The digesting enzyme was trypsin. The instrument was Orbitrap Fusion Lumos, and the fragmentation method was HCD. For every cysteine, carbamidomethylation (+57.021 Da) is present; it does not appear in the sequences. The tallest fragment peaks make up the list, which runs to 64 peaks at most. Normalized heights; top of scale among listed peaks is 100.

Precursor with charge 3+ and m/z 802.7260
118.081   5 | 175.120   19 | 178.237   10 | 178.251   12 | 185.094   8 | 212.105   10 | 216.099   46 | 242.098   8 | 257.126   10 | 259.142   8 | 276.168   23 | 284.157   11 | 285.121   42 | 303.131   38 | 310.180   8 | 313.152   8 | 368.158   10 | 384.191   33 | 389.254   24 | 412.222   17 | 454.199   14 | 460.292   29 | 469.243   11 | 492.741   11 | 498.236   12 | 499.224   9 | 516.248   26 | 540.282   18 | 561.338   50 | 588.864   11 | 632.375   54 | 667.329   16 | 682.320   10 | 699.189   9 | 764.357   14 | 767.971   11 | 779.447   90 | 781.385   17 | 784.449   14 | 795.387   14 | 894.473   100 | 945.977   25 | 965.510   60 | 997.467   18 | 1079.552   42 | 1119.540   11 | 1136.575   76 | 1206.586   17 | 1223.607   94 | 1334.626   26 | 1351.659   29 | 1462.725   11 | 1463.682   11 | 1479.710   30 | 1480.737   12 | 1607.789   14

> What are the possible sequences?
TNSVNPSVQGAQSGNADFATAITR, 99%

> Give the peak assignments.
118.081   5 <?> | 175.120   19 <y1> | 178.237   10 <?> | 178.251   12 <?> | 185.094   8 <int PS> | 212.105   10 <int NP> | 216.099   46 <b2> | 242.098   8 <?> | 257.126   10 <int QGA> | 259.142   8 <y2-NH3> | 276.168   23 <y2> | 284.157   11 <?> | 285.121   42 <b3-H2O> | 303.131   38 <b3> | 310.180   8 <?> | 313.152   8 <?> | 368.158   10 <?> | 384.191   33 <b4-H2O> | 389.254   24 <y3> | 412.222   17 <int PSVQ> | 454.199   14 <?> | 460.292   29 <y4> | 469.243   11 <int PSVQG> | 492.741   11 <?> | 498.236   12 <b5-H2O> | 499.224   9 <?> | 516.248   26 <b5> | 540.282   18 <y10++> | 561.338   50 <y5> | 588.864   11 <?> | 632.375   54 <y6> | 667.329   16 <y13-H2O++> | 682.320   10 <b7-H2O> | 699.189   9 <?> | 764.357   14 <?> | 767.971   11 <?> | 779.447   90 <y7> | 781.385   17 <b8-H2O> | 784.449   14 <?> | 795.387   14 <y16-H2O++> | 894.473   100 <y8> | 945.977   25 <y19++> | 965.510   60 <y9> | 997.467   18 <?> | 1079.552   42 <y10> | 1119.540   11 <y11-NH3> | 1136.575   76 <y11> | 1206.586   17 <y12-NH3> | 1223.607   94 <y12> | 1334.626   26 <?> | 1351.659   29 <y13> | 1462.725   11 <?> | 1463.682   11 <?> | 1479.710   30 <?> | 1480.737   12 <?> | 1607.789   14 <y16>

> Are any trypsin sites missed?
None present.

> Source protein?
Dolichyl-diphosphooligosaccharide--protein glycosyltransferase 48 kDa subunit (ostb-1, P45971), residues 251 to 274.

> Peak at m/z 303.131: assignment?
Peak at m/z 303.131, assigned b3: the first 3 residues (TNS), charge 1+.

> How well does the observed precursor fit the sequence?
Against the calculated m/z of 802.7263, the error is -0.4 ppm.